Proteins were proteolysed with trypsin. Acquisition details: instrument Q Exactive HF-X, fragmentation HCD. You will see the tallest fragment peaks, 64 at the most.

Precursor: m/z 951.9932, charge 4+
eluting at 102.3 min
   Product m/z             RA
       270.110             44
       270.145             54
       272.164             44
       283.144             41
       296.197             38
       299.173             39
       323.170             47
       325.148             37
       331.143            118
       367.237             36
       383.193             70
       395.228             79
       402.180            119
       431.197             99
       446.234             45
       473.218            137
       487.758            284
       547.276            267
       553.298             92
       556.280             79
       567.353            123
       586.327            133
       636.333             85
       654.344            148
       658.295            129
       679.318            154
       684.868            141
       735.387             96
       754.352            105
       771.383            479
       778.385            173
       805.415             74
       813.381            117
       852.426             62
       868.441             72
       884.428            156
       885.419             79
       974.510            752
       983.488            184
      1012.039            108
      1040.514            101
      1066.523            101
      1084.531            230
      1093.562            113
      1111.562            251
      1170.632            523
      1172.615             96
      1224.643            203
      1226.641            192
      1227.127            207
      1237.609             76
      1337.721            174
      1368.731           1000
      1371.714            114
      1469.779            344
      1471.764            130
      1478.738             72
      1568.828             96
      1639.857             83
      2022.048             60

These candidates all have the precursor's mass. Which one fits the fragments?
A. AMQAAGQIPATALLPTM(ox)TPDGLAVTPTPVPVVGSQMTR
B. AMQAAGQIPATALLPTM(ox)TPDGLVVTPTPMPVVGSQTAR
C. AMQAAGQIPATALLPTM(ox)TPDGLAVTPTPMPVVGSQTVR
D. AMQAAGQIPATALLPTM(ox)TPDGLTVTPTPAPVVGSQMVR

Option A, AMQAAGQIPATALLPTM(ox)TPDGLAVTPTPVPVVGSQMTR. The b and y ion matches total 23 for A, 12 for B, 19 for C and 12 for D.

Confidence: 0.90
Ions assigned: 270.110 (int. PDG), 270.145 (int. PAT), 296.197 (int. VPV), 299.173 (int. GQI), 331.143 (b3), 383.193 (int. PDGL), 395.228 (int. PTPV), 402.180 (b4), 473.218 (b5), 487.758 (y9^2), 553.298 (int. PDGLAV), 567.353 (int. PATALL), 636.333 (y12^2), 658.295 (b7), 679.318 (y6), 684.868 (y13^2), 735.387 (y14^2), 754.352 (b8-NH3), 771.383 (b8), 778.385 (y7), 868.441 (b9), 974.510 (y9), 1040.514 (b11), 1093.562 (b12-H2O), 1111.562 (b12), 1170.632 (y11), 1224.643 (b13), 1337.721 (b14), 1368.731 (y13), 1469.779 (y14), 1568.828 (y15), 1639.857 (y16), 2022.048 (y20)